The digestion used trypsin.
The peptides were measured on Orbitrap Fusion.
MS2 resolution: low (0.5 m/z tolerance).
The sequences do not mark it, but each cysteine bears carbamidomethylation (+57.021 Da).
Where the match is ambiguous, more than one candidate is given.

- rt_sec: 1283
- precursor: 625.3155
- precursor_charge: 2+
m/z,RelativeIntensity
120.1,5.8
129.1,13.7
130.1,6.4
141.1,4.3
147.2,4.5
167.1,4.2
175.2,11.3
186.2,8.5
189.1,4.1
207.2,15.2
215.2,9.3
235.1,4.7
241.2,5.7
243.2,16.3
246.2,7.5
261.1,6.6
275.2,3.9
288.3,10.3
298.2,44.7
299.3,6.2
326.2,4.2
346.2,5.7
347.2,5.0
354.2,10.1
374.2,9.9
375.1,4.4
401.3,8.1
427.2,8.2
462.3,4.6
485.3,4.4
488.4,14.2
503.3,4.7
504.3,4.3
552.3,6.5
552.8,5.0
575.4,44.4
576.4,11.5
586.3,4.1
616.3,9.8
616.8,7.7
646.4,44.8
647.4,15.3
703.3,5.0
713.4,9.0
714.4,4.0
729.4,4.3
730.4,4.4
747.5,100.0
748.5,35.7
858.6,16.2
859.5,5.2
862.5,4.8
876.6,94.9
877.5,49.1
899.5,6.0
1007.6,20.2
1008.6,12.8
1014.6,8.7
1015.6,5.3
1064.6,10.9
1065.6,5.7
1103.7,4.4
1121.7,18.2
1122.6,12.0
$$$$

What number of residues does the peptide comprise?
Residues: 13.

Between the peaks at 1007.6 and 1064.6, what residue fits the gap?
The match is glycine (G): gap 57.0, residue mass 57.0.

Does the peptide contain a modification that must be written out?
No modification to report.

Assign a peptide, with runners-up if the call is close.
GAGGMETASSILR
Certainty: very strong

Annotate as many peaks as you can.
129.1 = b2; 175.2 = y1; 186.2 = b3; 215.2 = a4; 243.2 = b4; 288.3 = y2; 346.2 = a5; 374.2 = b5; 401.3 = y3; 485.3 = b6-H2O; 488.4 = y4; 503.3 = b6; 575.4 = y5; 576.4 = y5 isotope; 586.3 = b7-H2O; 616.3 = prec-H2O++; 646.4 = y6; 647.4 = y6 isotope; 729.4 = y7-H2O; 730.4 = y7-NH3; 747.5 = y7; 748.5 = y7 isotope; 858.6 = y8-H2O; 876.6 = y8; 877.5 = y8 isotope; 1007.6 = y9; 1008.6 = y9 isotope; 1064.6 = y10; 1065.6 = y10 isotope; 1103.7 = y11-H2O; 1121.7 = y11; 1122.6 = y11 isotope

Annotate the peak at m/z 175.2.
Peak at m/z 175.2, assigned y1: the last residue (R), charge 1+.

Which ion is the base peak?
m/z 747.5 is due to y7, that is, the last 7 residues (TASSILR), charge 1+.